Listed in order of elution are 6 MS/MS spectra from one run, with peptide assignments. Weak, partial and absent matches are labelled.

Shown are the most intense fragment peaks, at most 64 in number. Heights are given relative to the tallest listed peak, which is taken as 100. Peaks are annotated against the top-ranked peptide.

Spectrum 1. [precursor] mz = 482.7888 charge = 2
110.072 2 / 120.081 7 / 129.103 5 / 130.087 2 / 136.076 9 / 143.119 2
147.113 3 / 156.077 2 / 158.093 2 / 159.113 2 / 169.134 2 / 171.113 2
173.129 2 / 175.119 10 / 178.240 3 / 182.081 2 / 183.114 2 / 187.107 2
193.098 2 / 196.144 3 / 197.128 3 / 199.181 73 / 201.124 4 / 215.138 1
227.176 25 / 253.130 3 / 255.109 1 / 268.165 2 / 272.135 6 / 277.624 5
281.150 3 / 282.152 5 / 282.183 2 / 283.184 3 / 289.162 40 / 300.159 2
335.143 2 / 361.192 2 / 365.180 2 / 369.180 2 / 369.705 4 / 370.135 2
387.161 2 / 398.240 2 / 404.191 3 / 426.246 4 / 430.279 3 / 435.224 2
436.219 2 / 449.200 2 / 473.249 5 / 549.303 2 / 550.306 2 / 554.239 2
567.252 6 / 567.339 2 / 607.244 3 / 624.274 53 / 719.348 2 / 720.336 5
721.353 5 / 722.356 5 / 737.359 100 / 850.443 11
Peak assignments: 175.119 is y1 | 430.279 is y4 | 567.339 is y5 | 369.705 is y7++ | 426.246 is y8++ | 227.176 is b2 | 398.240 is b4 | 158.093 is y1-NH3 | 550.306 is y5-NH3 | 361.192 is y7-NH3++ | 199.181 is a2 | 110.072 is imm H
Best hit: LIGNHALAR (confidence 60%)

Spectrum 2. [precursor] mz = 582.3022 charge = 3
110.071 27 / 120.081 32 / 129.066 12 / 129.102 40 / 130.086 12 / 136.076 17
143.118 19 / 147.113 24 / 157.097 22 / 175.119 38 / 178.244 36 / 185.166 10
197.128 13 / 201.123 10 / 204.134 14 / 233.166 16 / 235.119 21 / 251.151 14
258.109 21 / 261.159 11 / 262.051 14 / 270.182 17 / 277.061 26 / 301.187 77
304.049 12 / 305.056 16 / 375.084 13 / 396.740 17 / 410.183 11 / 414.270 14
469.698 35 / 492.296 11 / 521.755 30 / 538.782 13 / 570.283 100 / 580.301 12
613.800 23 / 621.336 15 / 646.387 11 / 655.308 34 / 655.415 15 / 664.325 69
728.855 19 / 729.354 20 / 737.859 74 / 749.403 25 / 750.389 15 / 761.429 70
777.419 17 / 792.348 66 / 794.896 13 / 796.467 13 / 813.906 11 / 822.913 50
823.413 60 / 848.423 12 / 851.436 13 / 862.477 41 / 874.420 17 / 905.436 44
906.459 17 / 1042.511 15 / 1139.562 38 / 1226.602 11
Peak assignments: 175.119 is y1 | 655.308 is y5 | 905.436 is y7 | 1042.511 is y8 | 521.755 is y8++ | 1139.562 is y9 | 570.283 is y9++ | 1226.602 is y10 | 613.800 is y10++ | 664.325 is y11++ | 737.859 is y12++ | 822.913 is y14++ | 157.097 is b2 | 270.182 is b3 | 728.855 is y12-H2O++ | 729.354 is y12-NH3++ | 813.906 is y14-H2O++ | 129.102 is a2 | 233.166 is int. LF-CO | 235.119 is int. PH | 251.151 is int. HL | 261.159 is int. LF | 110.071 is imm H | 120.081 is imm F | 136.076 is imm Y | 823.413 is y14++ iso1
Best hit: VGLFTSPHLHSYTER with an M+1 precursor (confidence 99%)

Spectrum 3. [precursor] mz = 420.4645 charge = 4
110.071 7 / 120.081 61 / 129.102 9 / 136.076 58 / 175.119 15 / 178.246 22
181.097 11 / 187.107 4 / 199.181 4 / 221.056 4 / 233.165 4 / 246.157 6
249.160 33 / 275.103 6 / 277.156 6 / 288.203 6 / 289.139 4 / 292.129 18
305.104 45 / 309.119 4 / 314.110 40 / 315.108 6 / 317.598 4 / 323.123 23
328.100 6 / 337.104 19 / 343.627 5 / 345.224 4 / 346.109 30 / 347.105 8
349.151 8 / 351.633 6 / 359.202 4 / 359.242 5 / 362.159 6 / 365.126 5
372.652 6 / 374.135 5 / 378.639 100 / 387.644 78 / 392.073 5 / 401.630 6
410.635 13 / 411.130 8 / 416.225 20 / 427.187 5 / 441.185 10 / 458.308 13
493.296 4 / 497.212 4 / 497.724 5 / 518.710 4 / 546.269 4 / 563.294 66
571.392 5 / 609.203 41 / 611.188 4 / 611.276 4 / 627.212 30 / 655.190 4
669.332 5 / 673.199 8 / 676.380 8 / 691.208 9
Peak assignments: 175.119 is y1 | 246.157 is y2 | 359.242 is y3 | 458.308 is y4 | 497.212 is b9++ | 611.276 is b11++
Best hit: GKPLDETVDLDVLAR with a calcium ion in place of two protons (+37.947 Da); the site is not settled (confidence 40%)

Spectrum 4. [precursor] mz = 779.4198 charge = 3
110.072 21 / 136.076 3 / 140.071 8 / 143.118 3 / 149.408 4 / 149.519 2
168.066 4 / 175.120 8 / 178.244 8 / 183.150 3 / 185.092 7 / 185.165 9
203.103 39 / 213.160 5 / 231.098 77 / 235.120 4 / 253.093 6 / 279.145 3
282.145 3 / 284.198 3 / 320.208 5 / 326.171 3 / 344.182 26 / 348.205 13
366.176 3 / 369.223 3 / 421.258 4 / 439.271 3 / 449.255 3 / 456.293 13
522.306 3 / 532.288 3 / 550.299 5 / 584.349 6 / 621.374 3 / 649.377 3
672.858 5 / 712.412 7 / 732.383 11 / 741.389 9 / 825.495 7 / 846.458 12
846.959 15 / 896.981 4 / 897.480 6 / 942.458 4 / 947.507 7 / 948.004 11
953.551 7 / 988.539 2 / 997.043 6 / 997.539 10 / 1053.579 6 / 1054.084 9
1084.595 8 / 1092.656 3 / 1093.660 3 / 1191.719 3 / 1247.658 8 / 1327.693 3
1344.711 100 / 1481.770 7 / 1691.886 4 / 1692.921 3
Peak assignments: 175.120 is y1 | 456.293 is y4 | 584.349 is y5 | 712.412 is y6 | 825.495 is y7 | 953.551 is y8 | 1084.595 is y9 | 1247.658 is y10 | 1344.711 is y11 | 672.858 is y11++ | 1481.770 is y12 | 741.389 is y12++ | 846.458 is y14++ | 896.981 is y15++ | 947.507 is y16++ | 997.043 is y17++ | 1053.579 is y18++ | 231.098 is b2 | 344.182 is b3 | 439.271 is y4-NH3 | 1327.693 is y11-NH3 | 326.171 is b3-H2O | 203.103 is a2 | 185.165 is int. LV-CO | 213.160 is int. LV | 235.120 is int. HP | 348.205 is int. PLH | 110.072 is imm H | 136.076 is imm Y | 846.959 is y14++ iso1 | 897.480 is y15++ iso1 | 948.004 is y16++ iso1 | 997.539 is y17++ iso1 | 1054.084 is y18++ iso1
Best hit: TELVTTPLHPYMQLQQPAIR (confidence 99%)

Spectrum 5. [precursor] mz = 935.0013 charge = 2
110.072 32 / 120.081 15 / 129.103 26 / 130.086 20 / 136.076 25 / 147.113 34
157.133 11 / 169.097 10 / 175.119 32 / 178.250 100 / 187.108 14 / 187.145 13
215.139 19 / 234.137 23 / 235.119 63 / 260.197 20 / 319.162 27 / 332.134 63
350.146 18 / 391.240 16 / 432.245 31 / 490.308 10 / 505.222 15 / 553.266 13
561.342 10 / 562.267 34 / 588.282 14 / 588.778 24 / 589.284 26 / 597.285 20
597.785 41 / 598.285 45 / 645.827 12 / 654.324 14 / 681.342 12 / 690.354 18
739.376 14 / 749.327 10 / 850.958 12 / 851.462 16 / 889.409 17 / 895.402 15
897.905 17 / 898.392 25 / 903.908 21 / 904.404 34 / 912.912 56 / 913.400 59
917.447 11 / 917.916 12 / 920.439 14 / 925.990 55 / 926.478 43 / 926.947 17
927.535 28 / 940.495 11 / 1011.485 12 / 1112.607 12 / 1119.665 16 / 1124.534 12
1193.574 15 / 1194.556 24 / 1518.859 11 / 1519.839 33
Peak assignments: 147.113 is y1 | 260.197 is y2 | 391.240 is y3 | 490.308 is y4 | 561.342 is y5 | 235.119 is b2 | 350.146 is b3 | 749.327 is b7 | 505.222 is b9++ | 1193.574 is b11 | 597.285 is b11++ | 129.103 is y1-H2O | 130.086 is y1-NH3 | 332.134 is b3-H2O | 588.282 is b11-H2O++ | 588.778 is b11-NH3++ | 110.072 is imm H | 136.076 is imm Y | 589.284 is b11-NH3++ iso1 | 597.785 is b11++ iso1 | 598.285 is b11++ iso2
Best hit: HPDPSTNPYLAIAVMLK with an M+2 precursor (confidence 99%)

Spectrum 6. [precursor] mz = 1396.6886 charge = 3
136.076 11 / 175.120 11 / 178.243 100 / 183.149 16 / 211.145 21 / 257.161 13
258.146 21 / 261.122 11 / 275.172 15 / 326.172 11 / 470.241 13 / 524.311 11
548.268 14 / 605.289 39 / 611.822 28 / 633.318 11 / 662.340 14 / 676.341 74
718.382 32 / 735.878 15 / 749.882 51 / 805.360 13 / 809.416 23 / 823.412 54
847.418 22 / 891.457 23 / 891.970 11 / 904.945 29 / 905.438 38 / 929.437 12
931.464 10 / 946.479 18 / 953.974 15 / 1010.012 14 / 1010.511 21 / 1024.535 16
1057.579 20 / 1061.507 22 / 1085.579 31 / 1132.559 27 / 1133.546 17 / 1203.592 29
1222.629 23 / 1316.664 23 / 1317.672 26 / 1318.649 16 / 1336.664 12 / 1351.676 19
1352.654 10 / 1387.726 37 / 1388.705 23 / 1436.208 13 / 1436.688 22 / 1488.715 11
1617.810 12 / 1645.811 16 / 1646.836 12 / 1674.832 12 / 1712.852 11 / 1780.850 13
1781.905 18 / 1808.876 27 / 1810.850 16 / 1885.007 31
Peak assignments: 275.172 is y2 | 548.268 is y5 | 605.289 is y6 | 718.382 is y7 | 847.418 is y8 | 946.479 is y9 | 1061.507 is y10 | 1132.559 is y11 | 1203.592 is y12 | 1316.664 is y13 | 1387.726 is y14 | 1085.579 is b9 | 1222.629 is b10 | 611.822 is b10++ | 1351.676 is b11 | 676.341 is b11++ | 749.882 is b12++ | 1645.811 is b13 | 823.412 is b13++ | 1808.876 is b14 | 904.945 is b14++ | 1010.012 is b16++ | 257.161 is y2-H2O | 258.146 is y2-NH3 | 1057.579 is a9 | 183.149 is int. PI-CO | 211.145 is int. PI | 261.122 is int. YP | 470.241 is int. PLMQ | 136.076 is imm Y | 1010.511 is b16++ iso1 | 1317.672 is y13 iso1
Best hit: FQENRPISIHEFFYPLMQGYDSVALAADVELGGTDQK with an M+2 precursor (confidence 98%)

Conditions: The sample derives from Moorella thermoacetica ATCC 39073. Experimental condition: strain: ATCC 39073. Cleaved with trypsin. Instrument: Orbitrap Fusion Lumos, HCD.